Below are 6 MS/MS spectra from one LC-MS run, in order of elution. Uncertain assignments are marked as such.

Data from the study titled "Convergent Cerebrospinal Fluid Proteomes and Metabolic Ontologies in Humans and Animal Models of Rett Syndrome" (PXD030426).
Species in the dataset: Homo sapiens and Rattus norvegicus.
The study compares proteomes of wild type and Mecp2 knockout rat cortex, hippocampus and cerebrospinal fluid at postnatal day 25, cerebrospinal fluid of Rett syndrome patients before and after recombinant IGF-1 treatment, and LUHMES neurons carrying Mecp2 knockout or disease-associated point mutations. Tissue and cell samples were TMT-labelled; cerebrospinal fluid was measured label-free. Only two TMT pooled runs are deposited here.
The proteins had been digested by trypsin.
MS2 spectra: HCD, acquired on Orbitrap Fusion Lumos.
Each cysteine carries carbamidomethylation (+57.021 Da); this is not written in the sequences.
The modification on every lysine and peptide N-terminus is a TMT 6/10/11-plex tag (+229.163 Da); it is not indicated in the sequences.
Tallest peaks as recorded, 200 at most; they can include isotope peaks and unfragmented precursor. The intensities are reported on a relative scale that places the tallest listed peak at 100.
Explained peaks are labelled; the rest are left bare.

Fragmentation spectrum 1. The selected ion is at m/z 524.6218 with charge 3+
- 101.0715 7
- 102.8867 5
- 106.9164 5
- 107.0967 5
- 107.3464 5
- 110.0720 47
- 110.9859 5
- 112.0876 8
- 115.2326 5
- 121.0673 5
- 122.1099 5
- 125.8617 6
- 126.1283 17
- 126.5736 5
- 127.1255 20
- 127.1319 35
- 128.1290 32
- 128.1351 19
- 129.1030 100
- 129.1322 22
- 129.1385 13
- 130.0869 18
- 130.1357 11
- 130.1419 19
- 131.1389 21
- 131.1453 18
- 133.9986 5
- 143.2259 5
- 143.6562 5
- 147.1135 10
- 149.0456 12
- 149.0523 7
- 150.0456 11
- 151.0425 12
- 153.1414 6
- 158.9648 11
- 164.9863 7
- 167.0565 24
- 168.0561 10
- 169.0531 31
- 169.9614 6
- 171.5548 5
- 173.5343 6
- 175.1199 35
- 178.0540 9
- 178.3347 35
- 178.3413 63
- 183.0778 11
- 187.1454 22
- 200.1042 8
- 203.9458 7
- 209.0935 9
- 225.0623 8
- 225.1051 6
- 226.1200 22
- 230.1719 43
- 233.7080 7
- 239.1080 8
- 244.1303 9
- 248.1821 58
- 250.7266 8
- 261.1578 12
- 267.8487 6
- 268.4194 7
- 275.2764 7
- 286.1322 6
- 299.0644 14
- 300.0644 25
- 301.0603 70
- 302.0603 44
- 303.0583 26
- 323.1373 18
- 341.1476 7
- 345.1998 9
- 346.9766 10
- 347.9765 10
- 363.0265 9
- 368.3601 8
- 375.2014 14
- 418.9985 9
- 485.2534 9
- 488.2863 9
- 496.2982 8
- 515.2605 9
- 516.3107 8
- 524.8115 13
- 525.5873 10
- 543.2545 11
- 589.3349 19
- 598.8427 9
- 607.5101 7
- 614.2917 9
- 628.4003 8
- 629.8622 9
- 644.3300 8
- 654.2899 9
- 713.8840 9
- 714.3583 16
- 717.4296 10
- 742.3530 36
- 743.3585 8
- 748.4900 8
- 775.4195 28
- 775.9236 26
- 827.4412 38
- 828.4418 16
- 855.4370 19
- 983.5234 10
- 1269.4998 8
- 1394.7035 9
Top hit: unidentified

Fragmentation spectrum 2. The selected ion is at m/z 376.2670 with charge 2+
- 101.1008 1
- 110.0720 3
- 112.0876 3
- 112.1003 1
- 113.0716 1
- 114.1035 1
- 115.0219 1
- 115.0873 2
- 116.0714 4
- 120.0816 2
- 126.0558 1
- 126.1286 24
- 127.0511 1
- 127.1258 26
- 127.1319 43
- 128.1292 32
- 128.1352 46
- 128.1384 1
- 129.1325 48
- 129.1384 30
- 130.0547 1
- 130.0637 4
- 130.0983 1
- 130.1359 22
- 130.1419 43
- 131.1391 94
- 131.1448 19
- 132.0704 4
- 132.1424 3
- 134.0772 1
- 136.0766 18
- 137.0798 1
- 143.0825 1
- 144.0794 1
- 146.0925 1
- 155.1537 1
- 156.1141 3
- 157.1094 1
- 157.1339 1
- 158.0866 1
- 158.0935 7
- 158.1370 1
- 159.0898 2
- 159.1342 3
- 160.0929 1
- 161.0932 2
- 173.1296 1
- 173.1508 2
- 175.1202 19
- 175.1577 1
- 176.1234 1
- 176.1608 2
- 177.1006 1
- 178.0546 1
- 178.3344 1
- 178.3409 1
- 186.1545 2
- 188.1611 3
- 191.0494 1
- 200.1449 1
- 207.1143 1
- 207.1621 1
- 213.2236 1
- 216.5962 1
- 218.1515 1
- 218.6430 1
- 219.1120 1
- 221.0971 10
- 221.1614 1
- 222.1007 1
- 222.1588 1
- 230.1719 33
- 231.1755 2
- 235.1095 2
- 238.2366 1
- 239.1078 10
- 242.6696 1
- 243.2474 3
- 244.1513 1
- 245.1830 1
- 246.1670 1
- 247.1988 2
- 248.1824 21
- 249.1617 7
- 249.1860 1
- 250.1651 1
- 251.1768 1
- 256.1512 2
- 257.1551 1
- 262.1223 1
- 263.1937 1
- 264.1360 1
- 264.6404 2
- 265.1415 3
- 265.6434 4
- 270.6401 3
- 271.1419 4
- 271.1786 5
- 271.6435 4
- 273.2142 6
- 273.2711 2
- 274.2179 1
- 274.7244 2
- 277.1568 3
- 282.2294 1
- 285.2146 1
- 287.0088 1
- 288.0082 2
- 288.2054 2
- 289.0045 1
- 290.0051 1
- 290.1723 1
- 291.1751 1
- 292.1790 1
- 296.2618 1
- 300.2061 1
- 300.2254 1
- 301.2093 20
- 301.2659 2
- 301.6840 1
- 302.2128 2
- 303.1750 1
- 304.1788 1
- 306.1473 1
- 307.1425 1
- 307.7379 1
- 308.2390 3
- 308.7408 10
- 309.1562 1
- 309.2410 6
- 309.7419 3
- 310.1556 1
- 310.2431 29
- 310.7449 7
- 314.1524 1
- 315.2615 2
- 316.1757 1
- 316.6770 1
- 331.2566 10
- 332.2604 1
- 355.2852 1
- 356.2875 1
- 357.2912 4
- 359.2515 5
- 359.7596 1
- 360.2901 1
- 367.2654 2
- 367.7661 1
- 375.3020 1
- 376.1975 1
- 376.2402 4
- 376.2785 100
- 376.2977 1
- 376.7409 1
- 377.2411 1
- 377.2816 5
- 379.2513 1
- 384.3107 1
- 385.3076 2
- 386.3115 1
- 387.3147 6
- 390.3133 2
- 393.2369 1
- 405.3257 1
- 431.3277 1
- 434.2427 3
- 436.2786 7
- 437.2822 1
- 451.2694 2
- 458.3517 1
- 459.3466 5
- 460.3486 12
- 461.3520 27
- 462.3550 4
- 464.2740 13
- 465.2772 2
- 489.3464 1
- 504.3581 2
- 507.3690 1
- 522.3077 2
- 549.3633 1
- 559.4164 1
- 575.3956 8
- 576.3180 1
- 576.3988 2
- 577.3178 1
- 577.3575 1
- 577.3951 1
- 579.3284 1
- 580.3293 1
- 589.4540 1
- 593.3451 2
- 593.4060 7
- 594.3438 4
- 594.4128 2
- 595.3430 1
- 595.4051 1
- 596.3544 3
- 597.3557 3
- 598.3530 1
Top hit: unknown

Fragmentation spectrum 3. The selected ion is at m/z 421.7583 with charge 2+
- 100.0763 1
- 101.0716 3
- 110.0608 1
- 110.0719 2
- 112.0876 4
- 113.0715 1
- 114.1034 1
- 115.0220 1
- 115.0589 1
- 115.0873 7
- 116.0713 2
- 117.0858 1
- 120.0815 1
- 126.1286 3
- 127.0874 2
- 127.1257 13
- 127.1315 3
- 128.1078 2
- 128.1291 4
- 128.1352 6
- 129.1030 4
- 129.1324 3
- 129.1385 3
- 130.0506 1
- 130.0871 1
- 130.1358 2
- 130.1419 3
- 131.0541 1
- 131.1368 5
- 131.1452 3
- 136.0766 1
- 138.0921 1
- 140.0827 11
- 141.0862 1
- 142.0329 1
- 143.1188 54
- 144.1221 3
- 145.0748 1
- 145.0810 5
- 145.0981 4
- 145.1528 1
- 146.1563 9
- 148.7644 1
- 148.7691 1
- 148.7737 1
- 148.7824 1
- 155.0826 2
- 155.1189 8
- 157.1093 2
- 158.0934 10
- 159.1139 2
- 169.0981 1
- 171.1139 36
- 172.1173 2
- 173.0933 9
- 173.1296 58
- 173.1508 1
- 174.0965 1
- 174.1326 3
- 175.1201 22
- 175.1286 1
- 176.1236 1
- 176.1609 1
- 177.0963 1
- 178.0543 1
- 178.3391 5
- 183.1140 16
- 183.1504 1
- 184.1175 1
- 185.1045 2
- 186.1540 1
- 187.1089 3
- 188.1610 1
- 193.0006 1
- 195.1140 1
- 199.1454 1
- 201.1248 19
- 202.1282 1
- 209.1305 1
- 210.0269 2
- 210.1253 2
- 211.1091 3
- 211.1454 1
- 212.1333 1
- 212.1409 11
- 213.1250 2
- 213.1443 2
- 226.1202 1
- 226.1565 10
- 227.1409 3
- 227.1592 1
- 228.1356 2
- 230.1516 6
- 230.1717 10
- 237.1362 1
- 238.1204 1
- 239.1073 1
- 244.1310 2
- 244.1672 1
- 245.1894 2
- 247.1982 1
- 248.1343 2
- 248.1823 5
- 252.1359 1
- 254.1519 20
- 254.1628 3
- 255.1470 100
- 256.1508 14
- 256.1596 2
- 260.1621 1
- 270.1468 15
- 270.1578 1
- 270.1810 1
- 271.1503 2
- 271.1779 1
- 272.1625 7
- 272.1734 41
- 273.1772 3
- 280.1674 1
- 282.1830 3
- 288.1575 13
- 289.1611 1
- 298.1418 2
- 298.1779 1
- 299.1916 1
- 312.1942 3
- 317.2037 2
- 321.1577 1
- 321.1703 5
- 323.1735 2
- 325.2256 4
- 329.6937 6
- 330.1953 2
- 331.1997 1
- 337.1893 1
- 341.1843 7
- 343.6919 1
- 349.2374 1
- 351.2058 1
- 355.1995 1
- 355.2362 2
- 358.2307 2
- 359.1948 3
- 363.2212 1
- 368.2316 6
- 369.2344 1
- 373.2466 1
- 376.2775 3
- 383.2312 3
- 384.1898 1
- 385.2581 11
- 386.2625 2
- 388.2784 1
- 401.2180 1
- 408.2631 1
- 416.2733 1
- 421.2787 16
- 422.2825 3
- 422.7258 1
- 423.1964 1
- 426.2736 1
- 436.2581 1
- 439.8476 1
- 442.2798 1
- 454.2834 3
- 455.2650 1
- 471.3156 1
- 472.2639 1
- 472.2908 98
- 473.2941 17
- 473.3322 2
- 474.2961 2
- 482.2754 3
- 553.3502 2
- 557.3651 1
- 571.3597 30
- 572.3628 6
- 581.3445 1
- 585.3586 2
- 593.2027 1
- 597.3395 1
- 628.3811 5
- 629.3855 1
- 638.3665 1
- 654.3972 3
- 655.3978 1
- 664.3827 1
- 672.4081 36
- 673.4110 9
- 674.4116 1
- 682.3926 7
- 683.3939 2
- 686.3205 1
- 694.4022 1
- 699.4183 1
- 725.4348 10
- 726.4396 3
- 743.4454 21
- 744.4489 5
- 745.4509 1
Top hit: no peptide assigned

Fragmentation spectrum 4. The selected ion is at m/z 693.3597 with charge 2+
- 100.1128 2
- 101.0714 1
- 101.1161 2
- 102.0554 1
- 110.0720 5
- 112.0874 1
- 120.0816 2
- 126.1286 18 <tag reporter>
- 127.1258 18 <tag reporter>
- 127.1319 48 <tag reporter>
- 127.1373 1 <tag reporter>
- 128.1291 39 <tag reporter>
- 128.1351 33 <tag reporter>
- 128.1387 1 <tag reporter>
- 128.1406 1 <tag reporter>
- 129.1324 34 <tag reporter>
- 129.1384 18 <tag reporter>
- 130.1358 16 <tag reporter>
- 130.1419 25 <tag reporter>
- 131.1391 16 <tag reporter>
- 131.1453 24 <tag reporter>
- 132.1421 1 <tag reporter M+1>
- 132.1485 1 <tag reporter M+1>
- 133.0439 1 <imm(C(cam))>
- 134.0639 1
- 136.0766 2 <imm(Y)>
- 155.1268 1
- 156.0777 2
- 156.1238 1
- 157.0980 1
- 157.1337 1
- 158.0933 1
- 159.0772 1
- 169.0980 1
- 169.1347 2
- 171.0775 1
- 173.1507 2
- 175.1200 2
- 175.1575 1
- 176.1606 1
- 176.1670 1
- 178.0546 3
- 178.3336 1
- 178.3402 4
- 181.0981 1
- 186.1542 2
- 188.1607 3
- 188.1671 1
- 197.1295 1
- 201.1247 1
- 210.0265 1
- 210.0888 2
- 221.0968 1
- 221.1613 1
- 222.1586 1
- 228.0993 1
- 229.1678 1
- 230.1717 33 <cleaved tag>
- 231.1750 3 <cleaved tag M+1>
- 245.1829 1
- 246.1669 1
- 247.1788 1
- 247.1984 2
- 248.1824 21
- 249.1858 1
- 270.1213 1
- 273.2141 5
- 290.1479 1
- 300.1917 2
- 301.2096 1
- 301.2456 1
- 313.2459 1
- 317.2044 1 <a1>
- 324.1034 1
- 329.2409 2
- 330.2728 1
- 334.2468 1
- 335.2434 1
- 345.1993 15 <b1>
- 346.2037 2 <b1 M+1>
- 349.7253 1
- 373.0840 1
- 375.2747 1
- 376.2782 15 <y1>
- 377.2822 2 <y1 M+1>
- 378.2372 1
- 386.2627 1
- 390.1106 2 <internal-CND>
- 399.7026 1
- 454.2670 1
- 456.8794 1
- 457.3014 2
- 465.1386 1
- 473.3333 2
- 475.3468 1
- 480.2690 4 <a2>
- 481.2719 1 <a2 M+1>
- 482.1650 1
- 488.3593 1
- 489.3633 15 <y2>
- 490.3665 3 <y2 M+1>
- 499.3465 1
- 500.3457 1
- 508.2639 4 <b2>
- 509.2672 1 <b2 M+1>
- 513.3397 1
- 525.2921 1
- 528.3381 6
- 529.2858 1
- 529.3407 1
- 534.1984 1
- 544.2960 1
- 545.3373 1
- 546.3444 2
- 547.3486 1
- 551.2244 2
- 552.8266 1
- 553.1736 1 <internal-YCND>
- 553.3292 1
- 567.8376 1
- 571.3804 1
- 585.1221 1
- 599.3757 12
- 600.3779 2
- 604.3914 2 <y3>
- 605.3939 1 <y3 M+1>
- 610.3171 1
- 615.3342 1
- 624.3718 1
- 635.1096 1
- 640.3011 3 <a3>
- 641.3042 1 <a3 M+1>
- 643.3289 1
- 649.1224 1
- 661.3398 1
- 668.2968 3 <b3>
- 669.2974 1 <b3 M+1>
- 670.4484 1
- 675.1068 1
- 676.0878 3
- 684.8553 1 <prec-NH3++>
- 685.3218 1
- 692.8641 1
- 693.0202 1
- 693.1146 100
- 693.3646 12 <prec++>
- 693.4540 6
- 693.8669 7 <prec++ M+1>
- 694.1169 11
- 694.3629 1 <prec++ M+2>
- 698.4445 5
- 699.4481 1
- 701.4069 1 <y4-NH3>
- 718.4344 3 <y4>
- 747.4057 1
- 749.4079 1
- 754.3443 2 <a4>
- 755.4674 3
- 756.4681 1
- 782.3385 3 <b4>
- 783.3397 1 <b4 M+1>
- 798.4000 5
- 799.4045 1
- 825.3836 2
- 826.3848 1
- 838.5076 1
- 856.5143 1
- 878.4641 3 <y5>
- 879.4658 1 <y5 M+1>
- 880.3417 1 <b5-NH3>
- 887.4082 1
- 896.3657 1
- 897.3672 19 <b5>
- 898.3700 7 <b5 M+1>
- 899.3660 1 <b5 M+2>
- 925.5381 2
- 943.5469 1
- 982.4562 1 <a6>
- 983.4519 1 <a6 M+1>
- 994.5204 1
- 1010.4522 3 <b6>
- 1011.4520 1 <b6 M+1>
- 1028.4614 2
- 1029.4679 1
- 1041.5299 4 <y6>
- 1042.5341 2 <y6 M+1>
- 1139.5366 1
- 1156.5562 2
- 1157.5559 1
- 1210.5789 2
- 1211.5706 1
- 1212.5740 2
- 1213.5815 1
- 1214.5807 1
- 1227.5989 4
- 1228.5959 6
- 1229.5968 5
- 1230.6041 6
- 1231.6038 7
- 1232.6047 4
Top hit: DYCNDLK
Match confidence: very high

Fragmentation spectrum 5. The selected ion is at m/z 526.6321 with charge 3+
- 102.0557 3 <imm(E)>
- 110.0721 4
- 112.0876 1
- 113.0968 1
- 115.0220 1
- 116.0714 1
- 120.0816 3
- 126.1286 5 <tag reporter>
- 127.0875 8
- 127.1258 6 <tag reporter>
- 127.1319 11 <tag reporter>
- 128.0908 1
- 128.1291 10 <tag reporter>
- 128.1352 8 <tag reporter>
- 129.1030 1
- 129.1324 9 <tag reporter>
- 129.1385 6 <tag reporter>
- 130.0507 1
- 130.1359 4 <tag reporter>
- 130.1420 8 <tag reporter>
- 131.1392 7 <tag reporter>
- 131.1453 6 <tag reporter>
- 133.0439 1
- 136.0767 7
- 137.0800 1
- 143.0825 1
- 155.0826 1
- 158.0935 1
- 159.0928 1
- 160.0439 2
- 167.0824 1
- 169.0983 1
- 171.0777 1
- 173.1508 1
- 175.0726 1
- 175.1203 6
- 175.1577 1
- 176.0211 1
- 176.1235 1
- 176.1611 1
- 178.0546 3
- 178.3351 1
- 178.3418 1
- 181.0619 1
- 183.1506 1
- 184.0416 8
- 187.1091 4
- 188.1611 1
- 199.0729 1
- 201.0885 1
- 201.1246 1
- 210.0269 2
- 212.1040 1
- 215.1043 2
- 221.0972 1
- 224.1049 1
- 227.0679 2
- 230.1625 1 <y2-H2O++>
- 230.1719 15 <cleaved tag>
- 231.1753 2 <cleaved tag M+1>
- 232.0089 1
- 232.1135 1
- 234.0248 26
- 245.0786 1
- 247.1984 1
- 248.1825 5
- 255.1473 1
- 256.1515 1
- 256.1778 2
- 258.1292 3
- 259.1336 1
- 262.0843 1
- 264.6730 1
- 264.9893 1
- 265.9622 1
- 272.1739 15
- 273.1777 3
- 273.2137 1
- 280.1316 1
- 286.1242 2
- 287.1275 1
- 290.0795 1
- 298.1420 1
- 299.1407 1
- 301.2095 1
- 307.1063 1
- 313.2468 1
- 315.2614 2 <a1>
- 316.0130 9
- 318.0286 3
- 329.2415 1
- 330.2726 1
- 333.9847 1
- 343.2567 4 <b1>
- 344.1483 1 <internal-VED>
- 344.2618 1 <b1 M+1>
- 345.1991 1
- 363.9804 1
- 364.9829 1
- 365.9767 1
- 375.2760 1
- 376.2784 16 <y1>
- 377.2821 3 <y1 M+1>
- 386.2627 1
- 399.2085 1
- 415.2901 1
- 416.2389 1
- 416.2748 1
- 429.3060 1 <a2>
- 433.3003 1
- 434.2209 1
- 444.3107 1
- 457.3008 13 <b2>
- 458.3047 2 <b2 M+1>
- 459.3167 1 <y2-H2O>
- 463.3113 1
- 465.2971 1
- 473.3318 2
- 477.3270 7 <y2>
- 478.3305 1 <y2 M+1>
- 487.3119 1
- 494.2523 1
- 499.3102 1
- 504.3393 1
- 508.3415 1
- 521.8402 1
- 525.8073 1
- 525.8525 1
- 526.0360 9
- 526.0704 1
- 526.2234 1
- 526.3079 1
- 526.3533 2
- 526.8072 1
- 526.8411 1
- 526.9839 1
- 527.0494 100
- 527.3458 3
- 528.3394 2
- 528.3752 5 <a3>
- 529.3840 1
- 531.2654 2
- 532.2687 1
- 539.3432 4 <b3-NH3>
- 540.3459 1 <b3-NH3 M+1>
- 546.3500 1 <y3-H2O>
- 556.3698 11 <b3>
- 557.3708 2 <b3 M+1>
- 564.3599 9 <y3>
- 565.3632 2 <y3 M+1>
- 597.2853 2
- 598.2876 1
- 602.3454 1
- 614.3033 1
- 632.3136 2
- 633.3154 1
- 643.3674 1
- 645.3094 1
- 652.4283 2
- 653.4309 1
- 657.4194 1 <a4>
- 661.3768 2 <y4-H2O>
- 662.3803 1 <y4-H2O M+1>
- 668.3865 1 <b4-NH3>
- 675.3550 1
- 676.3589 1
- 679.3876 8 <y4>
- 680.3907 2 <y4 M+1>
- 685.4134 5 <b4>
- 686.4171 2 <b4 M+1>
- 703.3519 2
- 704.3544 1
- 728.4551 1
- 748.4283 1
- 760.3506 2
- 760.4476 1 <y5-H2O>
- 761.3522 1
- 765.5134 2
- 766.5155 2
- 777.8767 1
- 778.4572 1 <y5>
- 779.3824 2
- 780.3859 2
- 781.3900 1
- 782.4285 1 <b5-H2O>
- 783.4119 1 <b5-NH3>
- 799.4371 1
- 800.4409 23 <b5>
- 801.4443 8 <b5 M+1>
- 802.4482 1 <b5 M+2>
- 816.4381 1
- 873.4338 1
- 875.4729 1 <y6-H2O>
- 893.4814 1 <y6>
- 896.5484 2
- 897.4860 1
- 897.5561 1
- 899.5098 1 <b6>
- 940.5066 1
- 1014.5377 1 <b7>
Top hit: LNVEDVDSTK
Match confidence: very high

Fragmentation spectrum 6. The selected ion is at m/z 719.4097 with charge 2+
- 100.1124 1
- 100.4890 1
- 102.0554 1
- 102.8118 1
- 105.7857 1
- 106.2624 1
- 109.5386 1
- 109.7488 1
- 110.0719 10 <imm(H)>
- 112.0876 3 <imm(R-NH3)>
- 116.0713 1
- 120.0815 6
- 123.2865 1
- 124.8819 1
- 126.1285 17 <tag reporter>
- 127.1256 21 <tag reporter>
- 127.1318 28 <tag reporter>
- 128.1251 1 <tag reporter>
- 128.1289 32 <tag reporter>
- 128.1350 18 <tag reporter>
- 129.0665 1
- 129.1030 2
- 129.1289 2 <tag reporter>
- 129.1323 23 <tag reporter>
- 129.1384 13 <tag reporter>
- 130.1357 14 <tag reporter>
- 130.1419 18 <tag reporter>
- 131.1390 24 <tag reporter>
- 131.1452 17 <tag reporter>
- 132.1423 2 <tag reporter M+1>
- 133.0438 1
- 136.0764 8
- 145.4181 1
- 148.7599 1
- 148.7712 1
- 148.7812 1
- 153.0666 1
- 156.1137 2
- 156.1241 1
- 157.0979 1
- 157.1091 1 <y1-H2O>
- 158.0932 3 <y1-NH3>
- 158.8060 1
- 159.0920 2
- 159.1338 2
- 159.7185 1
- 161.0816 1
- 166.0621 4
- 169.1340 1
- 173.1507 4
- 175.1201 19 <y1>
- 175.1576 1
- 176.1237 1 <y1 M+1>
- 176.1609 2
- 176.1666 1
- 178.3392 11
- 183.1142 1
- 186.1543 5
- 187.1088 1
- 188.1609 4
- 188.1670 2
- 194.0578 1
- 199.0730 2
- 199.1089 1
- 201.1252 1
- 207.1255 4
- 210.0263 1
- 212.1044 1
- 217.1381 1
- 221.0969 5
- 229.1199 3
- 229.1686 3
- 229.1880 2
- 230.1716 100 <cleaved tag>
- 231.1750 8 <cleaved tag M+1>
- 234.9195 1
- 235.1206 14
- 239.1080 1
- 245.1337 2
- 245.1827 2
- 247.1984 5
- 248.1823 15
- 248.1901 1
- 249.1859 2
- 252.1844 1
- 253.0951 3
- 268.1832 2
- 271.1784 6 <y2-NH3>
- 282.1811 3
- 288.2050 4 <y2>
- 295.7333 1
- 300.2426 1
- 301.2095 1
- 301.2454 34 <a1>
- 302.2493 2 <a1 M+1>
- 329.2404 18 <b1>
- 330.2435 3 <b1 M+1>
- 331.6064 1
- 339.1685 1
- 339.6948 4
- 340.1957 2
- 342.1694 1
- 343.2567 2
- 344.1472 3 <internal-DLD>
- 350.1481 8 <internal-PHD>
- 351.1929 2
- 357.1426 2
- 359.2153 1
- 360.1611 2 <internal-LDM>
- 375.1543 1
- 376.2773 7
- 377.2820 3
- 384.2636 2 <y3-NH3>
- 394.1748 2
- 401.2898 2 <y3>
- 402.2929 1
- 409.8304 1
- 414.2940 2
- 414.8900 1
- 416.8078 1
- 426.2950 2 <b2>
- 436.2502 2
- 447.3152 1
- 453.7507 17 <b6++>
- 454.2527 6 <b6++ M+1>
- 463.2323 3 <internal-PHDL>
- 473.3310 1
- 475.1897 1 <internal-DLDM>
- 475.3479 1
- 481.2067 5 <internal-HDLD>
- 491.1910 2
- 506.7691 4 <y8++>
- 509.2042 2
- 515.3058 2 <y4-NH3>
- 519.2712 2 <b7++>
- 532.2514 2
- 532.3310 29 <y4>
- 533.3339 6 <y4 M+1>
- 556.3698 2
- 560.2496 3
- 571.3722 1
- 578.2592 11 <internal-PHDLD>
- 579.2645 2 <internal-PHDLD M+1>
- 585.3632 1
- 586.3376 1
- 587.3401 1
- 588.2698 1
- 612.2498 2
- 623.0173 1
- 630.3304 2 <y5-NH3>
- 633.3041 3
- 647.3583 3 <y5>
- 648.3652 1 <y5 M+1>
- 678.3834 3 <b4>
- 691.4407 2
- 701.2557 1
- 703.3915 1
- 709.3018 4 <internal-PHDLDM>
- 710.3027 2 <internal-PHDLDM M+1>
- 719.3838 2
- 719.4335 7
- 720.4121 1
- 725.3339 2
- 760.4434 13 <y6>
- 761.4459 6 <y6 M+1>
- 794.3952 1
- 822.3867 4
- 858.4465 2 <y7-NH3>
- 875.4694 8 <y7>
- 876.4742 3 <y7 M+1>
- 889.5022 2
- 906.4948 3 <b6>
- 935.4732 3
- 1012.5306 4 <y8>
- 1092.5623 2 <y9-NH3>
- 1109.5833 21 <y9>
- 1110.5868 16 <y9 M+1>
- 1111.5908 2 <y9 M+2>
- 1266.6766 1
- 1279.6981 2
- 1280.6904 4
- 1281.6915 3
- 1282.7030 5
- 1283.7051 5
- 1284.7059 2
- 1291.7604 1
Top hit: VPHDLDMLLR
Match confidence: very high